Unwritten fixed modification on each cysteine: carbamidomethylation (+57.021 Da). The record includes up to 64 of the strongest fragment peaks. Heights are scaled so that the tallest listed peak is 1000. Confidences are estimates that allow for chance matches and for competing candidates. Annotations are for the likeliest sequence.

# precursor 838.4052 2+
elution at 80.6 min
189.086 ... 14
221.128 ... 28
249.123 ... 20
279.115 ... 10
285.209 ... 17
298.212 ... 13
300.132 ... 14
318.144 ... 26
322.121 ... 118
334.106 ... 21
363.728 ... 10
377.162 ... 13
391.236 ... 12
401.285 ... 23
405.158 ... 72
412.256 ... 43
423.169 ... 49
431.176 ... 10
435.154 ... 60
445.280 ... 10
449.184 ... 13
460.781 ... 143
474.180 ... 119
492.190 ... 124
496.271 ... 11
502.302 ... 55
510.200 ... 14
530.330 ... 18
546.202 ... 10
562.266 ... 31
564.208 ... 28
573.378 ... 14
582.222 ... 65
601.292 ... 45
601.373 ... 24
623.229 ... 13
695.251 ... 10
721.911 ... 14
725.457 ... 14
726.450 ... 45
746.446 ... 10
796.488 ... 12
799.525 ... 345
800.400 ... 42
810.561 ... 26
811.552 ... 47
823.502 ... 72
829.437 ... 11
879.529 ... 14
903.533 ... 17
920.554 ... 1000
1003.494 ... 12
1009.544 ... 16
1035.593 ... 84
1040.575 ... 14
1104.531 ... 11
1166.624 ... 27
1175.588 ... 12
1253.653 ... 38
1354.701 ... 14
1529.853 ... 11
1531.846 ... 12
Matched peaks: 401.285 is y3, 530.330 is y4, 726.450 is y6, 823.502 is y7, 412.256 is y7^2, 920.554 is y8, 460.781 is y8^2, 1166.624 is y10, 1253.653 is y11, 1354.701 is y12, 322.121 is b2, 423.169 is b3, 510.200 is b4, 903.533 is y8-NH3, 405.158 is b3-H2O, 492.190 is b4-H2O, 623.229 is b5-H2O, 189.086 is int(TS), 221.128 is int(FT-CO), 249.123 is int(FT), 334.106 is int(SMD), 391.236 is int(PPPV), 435.154 is int(TSMD)
Candidates: {"[+43.0058]-MFTSMDPPPVELIR": 0.90}
Molecular formula: C74H118N18O22S2
Calculated monoisotopic mass: 1674.8109 Da
Precursor mass error: -9.0 ppm
Intensity explained: 61%
Cleavages seen: 8 of 13
Measured neutral mass: 1674.796 Da
Residues whose order the peaks leave open: M1-F2, M5-D6, P9-V10, L12-R14

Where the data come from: Sample from Homo sapiens. The sample: strain: BT-474; material: cultured breast cancer cells; extract: full proteome, hydrophilic strong anion exchange fractionation; fraction: 9. Peptides were generated by digestion with trypsin. Fragmentation was done with HCD.